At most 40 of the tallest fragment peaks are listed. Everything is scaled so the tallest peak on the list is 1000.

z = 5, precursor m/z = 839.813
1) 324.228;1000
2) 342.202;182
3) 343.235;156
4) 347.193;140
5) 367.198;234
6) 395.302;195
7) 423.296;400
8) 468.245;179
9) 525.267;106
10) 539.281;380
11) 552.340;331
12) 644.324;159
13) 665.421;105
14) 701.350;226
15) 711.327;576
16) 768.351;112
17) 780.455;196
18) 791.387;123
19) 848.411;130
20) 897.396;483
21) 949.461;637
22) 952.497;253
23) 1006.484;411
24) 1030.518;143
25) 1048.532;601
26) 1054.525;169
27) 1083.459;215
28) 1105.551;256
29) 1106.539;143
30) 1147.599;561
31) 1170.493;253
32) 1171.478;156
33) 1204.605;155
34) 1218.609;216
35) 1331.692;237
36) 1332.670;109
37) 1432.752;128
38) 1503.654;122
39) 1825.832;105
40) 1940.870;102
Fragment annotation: none made
Best hit: unidentified

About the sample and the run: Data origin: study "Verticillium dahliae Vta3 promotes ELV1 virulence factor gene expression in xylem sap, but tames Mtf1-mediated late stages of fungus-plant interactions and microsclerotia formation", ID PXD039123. Sample: Verticillium dahliae JR2. The sample: strain: JR2; material: mycelium; medium: potato dextrose medium; time: 5 days growth; extract: GFP-Trap pull-down eluate. The digesting enzyme was trypsin. The measurements were made on Q Exactive HF. Peaks come from MaxQuant's processed lists, in which most multiply charged fragments are given as 1+.